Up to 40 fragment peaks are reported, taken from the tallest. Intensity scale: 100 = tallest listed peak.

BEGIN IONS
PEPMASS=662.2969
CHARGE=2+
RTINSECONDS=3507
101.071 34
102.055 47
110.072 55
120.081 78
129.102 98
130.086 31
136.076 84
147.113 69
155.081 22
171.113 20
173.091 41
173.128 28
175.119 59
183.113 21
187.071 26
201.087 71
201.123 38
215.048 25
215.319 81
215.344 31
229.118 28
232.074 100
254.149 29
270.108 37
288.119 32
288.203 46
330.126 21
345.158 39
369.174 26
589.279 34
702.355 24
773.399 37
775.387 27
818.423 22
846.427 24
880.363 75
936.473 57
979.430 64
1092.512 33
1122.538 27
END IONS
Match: AC(+57.02)IVGEMC(+57.02)DLR
Estimated confidence: 99%
Monoisotopic mass: 1322.5781 Da
Mass error: +0.9 ppm
Share of listed intensity explained: 27%
Bonds covered: 5 of 10
Precursor neutral mass: 1322.579 Da
Residues whose order the peaks leave open: A1-C2, G5-D9
Annotated peaks: 232.07: b2, 880.36: y7, 979.43: y8, 175.12: y1, 102.06: E immonium, 288.20: y2, 345.16: b3, 1092.51: y9

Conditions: enzyme=trypsin. Acquisition: HCD on Q Exactive HF-X.